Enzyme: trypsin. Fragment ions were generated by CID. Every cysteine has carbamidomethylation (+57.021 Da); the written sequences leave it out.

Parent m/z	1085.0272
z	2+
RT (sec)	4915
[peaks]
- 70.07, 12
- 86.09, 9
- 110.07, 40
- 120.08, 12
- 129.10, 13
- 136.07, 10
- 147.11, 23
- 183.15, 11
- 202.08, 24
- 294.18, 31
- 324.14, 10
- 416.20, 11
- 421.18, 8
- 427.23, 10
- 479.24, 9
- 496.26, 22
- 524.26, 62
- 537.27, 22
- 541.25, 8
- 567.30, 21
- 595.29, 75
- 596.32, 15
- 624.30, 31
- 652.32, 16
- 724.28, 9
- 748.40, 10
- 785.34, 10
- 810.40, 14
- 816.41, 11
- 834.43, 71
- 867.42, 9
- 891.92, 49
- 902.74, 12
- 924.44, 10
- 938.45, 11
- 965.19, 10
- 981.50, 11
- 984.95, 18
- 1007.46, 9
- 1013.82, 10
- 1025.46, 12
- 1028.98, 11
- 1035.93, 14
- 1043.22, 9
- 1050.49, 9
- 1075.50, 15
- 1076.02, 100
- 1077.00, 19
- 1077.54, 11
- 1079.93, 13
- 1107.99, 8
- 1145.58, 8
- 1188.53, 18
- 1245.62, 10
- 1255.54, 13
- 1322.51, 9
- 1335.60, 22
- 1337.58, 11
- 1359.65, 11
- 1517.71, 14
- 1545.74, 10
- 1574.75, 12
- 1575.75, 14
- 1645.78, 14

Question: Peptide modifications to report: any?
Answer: Negative.

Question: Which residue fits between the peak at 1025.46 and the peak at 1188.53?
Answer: The difference is 163.07, which corresponds to tyrosine (Y), residue mass 163.06.

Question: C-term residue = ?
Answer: Lysine (K).

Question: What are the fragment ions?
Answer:
  147.11 y1 +K
  294.18 y2 +F
  537.27 y4 +NE
  624.30 y5 +S
  834.43 y7 +PL
  981.50 y8 +F
  1245.62 y10 +TY
  1359.65 y12 +GG
  1517.71 y14 +GT
  1574.75 y15 +G
  1645.78 y16 +A
  891.92 y17++ +H
  984.95 y18++ +W
  524.26 b4
  595.29 b5 +A
  652.32 b6 +G
  810.40 b8 +GT
  867.42 b9 +G
  924.44 b10 +G
  1025.46 b11 +T
  1188.53 b12 +Y
  1335.60 b13 +F
  1545.74 b15 +PL
  938.45 b18++ +SNE
  129.10 y1-H2O
  816.41 y7-H2O
  1007.46 b11-H2O
  496.26 a4
  567.30 a5
  1076.02 precursor-H2O++
  202.08 internal SN
  70.07 immonium P
  86.09 immonium L/I
  110.07 immonium H
  120.08 immonium F
  136.07 immonium Y
  1575.75 y15 isotope

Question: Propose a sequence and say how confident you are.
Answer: LSWHAGGTGGTYFPLSNEFK (prob. 99%)

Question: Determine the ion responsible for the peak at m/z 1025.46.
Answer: m/z 1025.46 is labelled b11, which refers to the first 11 residues (LSWHAGGTGGT), charge 1+.

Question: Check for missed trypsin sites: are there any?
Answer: Count: 0.

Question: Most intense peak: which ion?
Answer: m/z: 1076.02 | Ion: precursor-H2O++ | Description: the whole peptide after loss of water